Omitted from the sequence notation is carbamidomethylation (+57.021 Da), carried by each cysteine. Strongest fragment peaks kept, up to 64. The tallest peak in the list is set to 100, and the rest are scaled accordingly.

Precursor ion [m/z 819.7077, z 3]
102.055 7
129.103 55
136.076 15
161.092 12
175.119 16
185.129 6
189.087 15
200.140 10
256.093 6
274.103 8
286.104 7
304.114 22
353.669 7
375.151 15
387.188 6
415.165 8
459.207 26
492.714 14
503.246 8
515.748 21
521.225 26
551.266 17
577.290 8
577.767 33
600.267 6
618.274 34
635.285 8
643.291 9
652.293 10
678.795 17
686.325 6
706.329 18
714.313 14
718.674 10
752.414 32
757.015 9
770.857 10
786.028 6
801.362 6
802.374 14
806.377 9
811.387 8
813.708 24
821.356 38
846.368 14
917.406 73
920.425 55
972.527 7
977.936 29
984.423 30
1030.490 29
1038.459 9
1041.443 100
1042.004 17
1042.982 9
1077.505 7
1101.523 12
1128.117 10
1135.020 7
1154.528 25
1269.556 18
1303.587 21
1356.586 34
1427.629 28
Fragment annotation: y1 +R at 175.119; y4 +NCK at 577.290; y5 +E at 706.329; y5²⁺ at 353.669; y6 +D at 821.356; y7 +Y at 984.423; y7²⁺ at 492.714; y8 +G at 1041.443; y8²⁺ at 521.225; y9 +L at 1154.528; y9²⁺ at 577.767; y10 +D at 1269.556; y10²⁺ at 635.285; y11 +S at 1356.586; y11²⁺ at 678.795; y12 +A at 1427.629; y12²⁺ at 714.313; y13²⁺ +I at 770.857; y14²⁺ +A at 806.377; y16²⁺ +PM at 920.425; y17²⁺ +D at 977.936; y19²⁺ +AK at 1077.505; y19³⁺ at 718.674; y20²⁺ +D at 1135.020; y20³⁺ at 757.015; y21³⁺ +S at 786.028; b2 +TS at 189.087; b3 +D at 304.114; b4 +A at 375.151; b5 +K at 503.246; b6 +D at 618.274; b8 +PM at 846.368; b9 +A at 917.406; b9²⁺ at 459.207; b10 +I at 1030.490; b10²⁺ at 515.748; b11 +A at 1101.523; b11²⁺ at 551.266; b13 +SD at 1303.587; b13²⁺ at 652.293; b3-H2O at 286.104; b6-H2O at 600.267; b13-H2O²⁺ at 643.291; a2 at 161.092; p-H2O³⁺ at 813.708; int(AI) at 185.129; int(AK) at 200.140; int(SDA-H2O) at 256.093; int(SDA) at 274.103; int(IASD) at 387.188; int(DPMA) at 415.165; immonium E at 102.055; immonium Y at 136.076
Plausible peptides:
* TSDAKDPMAIASDLGYDENCKR (0.99)
Mods: only the fixed ones | Molecular formula: C100H161N29O39S2 | Calculated monoisotopic mass: 2456.0948 Da | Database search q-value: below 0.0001

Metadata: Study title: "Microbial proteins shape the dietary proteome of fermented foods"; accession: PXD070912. Sample conditions: material: tempeh; extract: SDS lysate, S-Trap tryptic peptides. Protein digestion was performed with trypsin. Precursors were fragmented using HCD; instrument: Orbitrap Exploris 480.